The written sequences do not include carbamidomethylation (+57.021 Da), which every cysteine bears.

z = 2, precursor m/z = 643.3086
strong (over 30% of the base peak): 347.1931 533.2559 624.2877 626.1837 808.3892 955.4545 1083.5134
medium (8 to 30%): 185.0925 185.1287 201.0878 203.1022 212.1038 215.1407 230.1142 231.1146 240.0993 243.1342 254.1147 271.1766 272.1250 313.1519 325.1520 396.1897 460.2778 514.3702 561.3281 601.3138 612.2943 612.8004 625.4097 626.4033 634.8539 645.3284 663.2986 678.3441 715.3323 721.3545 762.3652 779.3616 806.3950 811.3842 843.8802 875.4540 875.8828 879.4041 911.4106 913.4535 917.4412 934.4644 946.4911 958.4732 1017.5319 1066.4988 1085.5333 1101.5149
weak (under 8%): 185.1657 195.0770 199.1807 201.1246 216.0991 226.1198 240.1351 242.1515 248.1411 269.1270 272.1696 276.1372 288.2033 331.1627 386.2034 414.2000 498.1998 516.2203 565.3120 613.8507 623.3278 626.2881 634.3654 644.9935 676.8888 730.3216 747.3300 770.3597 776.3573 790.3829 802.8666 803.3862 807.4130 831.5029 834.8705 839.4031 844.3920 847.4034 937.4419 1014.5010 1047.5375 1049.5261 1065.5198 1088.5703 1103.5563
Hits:
* TTQFSCTLGE(+14.02)K	0.85
* something else	0.15
Formula: C54H88N14O20S | Monoisotopic mass: 1284.6020 Da | Error: +0.5 ppm | Backbone bonds with an ion: 7 of 10 | Precursor neutral mass: 1284.603 Da | Order not fixed by the main ion series: G9-K11
Marked peaks:
185.0925  b2-H2O
203.1022  b2
313.1519  b3-H2O
331.1627  b3
347.1931  y3
396.1897  y7-NH3 2+
460.2778  y4
533.2559  y9-H2O 2+
561.3281  y5
721.3545  y6
790.3829  y7-H2O
808.3892  y7
937.4419  y8-H2O
955.4545  y8
1065.5198  y9-H2O
1066.4988  y9-NH3
1083.5134  y9

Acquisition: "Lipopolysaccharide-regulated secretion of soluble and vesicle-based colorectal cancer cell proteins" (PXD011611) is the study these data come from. The sample was obtained from Homo sapiens. Enzymatic digestion was performed using trypsin. Run on Q Exactive, fragmented with HCD.